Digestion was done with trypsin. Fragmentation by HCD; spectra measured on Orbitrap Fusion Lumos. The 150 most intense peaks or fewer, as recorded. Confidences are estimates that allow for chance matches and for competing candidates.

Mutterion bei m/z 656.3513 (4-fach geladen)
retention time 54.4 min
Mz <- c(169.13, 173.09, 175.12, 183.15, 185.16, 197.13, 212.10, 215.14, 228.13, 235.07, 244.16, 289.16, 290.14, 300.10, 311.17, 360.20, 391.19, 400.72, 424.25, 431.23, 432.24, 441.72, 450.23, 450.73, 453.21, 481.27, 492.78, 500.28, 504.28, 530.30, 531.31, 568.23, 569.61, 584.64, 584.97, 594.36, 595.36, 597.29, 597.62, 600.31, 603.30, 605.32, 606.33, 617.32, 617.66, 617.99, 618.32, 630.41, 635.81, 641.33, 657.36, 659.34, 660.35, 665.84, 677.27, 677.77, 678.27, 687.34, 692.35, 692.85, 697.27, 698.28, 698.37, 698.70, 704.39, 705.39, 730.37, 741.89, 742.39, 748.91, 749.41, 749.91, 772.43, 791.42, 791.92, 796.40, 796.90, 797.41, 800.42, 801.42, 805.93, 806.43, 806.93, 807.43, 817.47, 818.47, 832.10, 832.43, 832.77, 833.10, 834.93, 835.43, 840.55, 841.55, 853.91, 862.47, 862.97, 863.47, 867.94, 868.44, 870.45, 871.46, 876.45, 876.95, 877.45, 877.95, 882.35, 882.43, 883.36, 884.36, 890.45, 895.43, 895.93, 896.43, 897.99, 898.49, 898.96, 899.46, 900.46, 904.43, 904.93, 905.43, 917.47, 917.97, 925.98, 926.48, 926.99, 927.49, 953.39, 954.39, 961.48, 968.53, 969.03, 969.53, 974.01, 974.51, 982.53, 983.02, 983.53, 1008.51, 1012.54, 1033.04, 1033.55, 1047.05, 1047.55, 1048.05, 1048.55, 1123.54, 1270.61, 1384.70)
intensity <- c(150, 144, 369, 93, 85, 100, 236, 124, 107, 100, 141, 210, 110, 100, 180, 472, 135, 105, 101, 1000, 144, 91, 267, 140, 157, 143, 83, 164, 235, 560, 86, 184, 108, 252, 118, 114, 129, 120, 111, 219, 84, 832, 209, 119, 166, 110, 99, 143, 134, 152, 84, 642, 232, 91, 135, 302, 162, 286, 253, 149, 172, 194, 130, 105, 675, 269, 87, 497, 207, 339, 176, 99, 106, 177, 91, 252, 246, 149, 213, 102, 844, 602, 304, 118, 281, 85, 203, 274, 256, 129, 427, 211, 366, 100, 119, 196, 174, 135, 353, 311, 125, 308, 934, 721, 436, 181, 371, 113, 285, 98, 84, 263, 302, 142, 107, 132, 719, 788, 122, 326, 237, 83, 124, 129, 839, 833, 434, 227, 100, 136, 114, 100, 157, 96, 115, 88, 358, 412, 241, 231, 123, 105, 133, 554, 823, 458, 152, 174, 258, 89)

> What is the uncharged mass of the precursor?
2621.376 Da; that is (m/z − 1.00728) times 4.

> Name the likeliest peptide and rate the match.
KGEREEVAINSLRPGDVIEVAAGGR [99%]

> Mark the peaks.
y1 +R 175.12, y3 +GG 289.16, y4 +A 360.20, y5 +A 431.23, y6 +V 530.30, y7 +E 659.34, y8 +I 772.43, y15++ 748.91, y16++ +N 805.93, y17++ +I 862.47, y18++ +A 897.99, y24+++ 832.10, b5 600.31, b8++ +EVA 450.23, b9 +I 1012.54, b16++ 876.45, b16+++ 584.64, b17++ +V 925.98, b17+++ 617.66, b18++ +I 982.53, b19++ +E 1047.05, b19+++ 698.37, y7-H2O 641.33, b8-NH3 882.43, b8-NH3++ 441.72, b16-NH3++ 867.94, b17-NH3++ 917.47, b18-NH3++ 974.01, IN internal 228.13, y5 isotope 432.24, b8++ isotope 450.73, y6 isotope 531.31, b16+++ isotope 584.97, b17+++ isotope 617.99, b17+++ 2nd isotope 618.32, y7 isotope 660.35, b19+++ isotope 698.70, y15++ isotope 749.41, y15++ 2nd isotope 749.91, y16++ isotope 806.43, y16++ 2nd isotope 806.93, y16++ 3rd isotope 807.43, y24+++ isotope 832.43, y24+++ 2nd isotope 832.77, y24+++ 3rd isotope 833.10, y17++ isotope 862.97, y17++ 2nd isotope 863.47, b16-NH3++ isotope 868.44, b16++ isotope 876.95, b16++ 2nd isotope 877.45, b16++ 3rd isotope 877.95, y18++ isotope 898.49, b17-NH3++ isotope 917.97, b17++ isotope 926.48, b17++ 2nd isotope 926.99, b17++ 3rd isotope 927.49, b18-NH3++ isotope 974.51, b18++ isotope 983.02, b18++ 2nd isotope 983.53, b19++ isotope 1047.55, b19++ 2nd isotope 1048.05, b19++ 3rd isotope 1048.55

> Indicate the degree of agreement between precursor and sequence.
Using the theoretical m/z of 656.3544, one obtains an error of -4.7 ppm.

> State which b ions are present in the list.
b5, b8, b9, b16, b17, b18 and b19.

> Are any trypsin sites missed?
The chain stayed uncut after K1 and R4, which makes 2.